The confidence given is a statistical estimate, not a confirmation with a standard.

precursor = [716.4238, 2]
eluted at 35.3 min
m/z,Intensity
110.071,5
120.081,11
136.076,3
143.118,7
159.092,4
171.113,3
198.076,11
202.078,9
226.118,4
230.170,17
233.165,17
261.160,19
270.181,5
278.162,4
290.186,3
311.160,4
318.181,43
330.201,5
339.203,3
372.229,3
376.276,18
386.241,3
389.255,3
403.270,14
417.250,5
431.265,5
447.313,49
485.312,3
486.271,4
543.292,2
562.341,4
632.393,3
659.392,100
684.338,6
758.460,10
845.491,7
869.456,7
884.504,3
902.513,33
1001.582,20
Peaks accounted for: 376.276 is y1; 447.313 is y2; 562.341 is y3; 659.392 is y4; 758.460 is y5; 845.491 is y6; 902.513 is y7; 1001.582 is y8; 261.160 is b2; 318.181 is b3; 431.265 is b4; 884.504 is y7-H2O; 233.165 is a2; 290.186 is a3; 403.270 is a4; 143.118 is int. GI-CO; 171.113 is int. GI; 270.181 is int. GIV; 417.250 is int. FGIV; 120.081 is F immonium; 230.170 is intact tag
Candidate: LFGIVGSVPDAK[TMT6plex]
Certainty: high, 99%
Mods: a TMT 6/10/11-plex tag on K12 | Calculated monoisotopic mass: 1430.8336 Da | Matched intensity: 82% | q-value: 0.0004 | Neutral mass: 1430.833 Da | Order not shown by the fragments: L1-F2

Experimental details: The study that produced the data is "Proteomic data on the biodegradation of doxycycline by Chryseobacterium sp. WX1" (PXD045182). The sample comes from Chryseobacterium sp. P567. The digest was prepared with trypsin. Setup: Orbitrap Exploris 480, HCD.